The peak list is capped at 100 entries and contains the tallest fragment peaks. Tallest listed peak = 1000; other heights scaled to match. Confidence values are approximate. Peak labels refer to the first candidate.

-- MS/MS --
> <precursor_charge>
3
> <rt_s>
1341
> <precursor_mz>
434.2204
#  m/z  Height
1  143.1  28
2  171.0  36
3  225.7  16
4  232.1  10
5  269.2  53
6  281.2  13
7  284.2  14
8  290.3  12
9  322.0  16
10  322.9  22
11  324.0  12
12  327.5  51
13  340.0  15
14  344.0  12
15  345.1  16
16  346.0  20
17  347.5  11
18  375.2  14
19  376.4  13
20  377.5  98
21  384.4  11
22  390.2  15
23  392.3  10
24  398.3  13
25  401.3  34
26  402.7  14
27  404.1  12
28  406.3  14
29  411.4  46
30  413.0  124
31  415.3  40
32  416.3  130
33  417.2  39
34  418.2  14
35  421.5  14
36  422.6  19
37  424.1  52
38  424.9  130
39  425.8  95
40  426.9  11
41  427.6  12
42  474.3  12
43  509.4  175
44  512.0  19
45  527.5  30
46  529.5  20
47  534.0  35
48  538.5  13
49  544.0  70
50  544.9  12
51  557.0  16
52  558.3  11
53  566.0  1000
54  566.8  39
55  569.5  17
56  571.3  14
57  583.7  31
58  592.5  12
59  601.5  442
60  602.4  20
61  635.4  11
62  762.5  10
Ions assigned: 416.3 y6^2; 509.4 y7^2; 566.0 y8^2; 377.5 y8^3; 601.5 y9^2; 401.3 y9^3; 171.0 b2; 143.1 a2
Interpretation: VALWHDEM[+15.9949]KR, probability 0.99
Modified residues: oxidation on M8 | Formula: C57H89N17O16S | Calculated monoisotopic mass: 1299.6394 Da | Measured neutral mass: 1299.639 Da | Stretches of unproven order: H5-R10

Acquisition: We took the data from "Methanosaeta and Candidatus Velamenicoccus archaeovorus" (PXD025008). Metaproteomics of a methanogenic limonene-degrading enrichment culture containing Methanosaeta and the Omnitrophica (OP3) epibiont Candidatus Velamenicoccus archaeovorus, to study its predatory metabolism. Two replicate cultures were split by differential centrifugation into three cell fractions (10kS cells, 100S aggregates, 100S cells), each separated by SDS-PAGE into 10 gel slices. Conditions of this sample: run type: fraction series; organism: Methanosaeta and Candidatus Velamenicoccus archaeovorus (enrichment culture); material: cells; medium: methanogenic medium with limonene as carbon source; extract: 10 000 S pellet (10kS cells); fraction: gel slice 01. Digest: trypsin. Fragmentation: CID; instrument: LTQ Orbitrap Velos. Fragment m/z values are accurate only to about 0.5.